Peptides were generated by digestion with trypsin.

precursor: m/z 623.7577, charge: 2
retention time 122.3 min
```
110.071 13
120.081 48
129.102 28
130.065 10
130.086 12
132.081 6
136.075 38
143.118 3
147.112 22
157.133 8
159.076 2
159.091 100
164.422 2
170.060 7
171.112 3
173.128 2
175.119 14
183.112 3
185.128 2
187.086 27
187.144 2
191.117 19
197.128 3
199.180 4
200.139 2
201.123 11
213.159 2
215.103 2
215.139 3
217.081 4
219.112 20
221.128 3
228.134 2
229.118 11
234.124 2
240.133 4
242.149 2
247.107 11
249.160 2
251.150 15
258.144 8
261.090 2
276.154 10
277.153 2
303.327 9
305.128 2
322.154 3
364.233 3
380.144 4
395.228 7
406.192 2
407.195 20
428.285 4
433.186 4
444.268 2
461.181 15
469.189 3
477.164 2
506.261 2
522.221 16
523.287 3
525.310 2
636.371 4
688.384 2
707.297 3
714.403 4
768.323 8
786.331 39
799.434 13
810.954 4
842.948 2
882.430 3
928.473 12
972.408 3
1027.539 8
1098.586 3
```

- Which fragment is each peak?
  147.112 y(1) +K, 276.154 y(2) +E, 407.195 y(3) +M, 522.221 y(4) +D, 786.331 y(6) +YT, 972.408 y(7) +W, 461.181 b(3) +(-17.03)-QYW, 129.102 y(1)-H2O, 130.086 y(1)-NH3, 258.144 y(2)-H2O, 768.323 y(6)-H2O, 247.107 a(2), 433.186 a(3), 217.081 internal TD, 261.090 internal ME, 380.144 internal YTD, 477.164 internal TDME, 136.075 imm. Y, 159.091 imm. W

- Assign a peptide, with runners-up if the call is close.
  (-17.03)-QYWYTDMEK
Confidence in the match: high, 99%

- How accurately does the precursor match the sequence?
  Against the calculated m/z of 623.7579, the error is -0.3 ppm.

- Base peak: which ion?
  That's imm. W at m/z 159.091, in other words the immonium ion of tryptophan.